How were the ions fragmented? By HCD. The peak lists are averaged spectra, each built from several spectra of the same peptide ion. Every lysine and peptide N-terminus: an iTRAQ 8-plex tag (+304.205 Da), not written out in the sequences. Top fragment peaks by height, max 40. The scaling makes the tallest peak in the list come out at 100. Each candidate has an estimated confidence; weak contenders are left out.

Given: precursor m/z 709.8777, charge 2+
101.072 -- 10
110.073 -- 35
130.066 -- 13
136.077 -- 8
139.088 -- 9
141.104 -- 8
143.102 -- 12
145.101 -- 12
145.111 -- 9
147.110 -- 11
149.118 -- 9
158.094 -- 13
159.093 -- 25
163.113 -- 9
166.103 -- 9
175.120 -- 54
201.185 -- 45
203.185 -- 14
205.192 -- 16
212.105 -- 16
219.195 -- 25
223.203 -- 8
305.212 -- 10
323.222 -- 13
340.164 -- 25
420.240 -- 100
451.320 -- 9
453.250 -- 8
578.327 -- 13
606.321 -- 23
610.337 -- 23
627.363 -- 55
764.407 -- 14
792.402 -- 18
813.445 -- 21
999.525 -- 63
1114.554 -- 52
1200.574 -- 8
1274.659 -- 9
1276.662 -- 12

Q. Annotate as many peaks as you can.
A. 175.120 is y1 | 627.363 is y5 | 813.445 is y6 | 999.525 is y7 | 420.240 is b1 | 606.321 is b2 | 792.402 is b3 | 158.094 is y1-NH3 | 610.337 is y5-NH3 | 578.327 is a2 | 764.407 is a3 | 212.105 is int(PN) | 340.164 is int(PNQ) | 453.250 is int(PNQL) | 101.072 is imm Q | 159.093 is imm W | 305.212 is cleaved tag

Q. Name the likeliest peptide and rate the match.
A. DWWPNQLR (0.99)

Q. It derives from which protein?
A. Catalase-peroxidase (katG, P13029), residues 35 to 42.

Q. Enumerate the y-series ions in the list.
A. y1, y5, y6 and y7.

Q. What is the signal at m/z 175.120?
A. The ion observed at m/z 175.120 is y1. It represents the last residue (R), charge 1+.

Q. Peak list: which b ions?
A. b1, b2 and b3.